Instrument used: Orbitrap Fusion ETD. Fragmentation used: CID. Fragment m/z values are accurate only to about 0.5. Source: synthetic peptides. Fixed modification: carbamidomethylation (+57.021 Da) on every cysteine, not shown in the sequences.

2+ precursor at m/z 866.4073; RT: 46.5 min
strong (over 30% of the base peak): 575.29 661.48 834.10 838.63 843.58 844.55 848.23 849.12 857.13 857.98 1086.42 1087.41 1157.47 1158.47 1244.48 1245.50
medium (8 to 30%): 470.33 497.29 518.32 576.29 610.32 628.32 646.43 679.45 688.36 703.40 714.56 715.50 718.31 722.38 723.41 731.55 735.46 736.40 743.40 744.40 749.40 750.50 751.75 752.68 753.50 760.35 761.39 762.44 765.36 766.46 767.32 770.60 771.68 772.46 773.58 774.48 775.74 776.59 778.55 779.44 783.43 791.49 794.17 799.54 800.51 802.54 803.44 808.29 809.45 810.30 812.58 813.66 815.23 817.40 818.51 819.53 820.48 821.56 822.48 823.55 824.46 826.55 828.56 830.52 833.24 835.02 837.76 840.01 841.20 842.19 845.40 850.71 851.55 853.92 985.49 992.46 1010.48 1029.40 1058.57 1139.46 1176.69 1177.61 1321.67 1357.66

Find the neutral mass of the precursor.
It comes to 1730.800 Da, via (m/z − 1.00728) × 2.

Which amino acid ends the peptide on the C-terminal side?
The residue is arginine (R).

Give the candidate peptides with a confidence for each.
SSSLLSAGCFFGDEVR
P(correct): 99%

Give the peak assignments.
y4+ 518.32
y6+ 722.38
y8+ 1029.40
y9+ 1086.42
y10+ 1157.47
y11+ 1244.48
y12+ 1357.66
y12++ 679.45
b7+ 646.43
b8+ 703.40
b10+ 1010.48
b7-H2O+ 628.32
b10-H2O+ 992.46
b6+ or y5+ 575.29
b11-H2O+ or y10-H2O+ 1139.46
precursor-H2O++ 857.13
y6+ iso1 723.41
y9+ iso1 1087.41
y10+ iso1 1158.47
y11+ iso1 1245.50

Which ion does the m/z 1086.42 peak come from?
m/z 1086.42: y9+, the last 9 residues (GCFFGDEVR), charge 1+.

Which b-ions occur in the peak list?
b7, b8 and b10.

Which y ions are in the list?
y4, y6, y8, y9, y10, y11 and y12.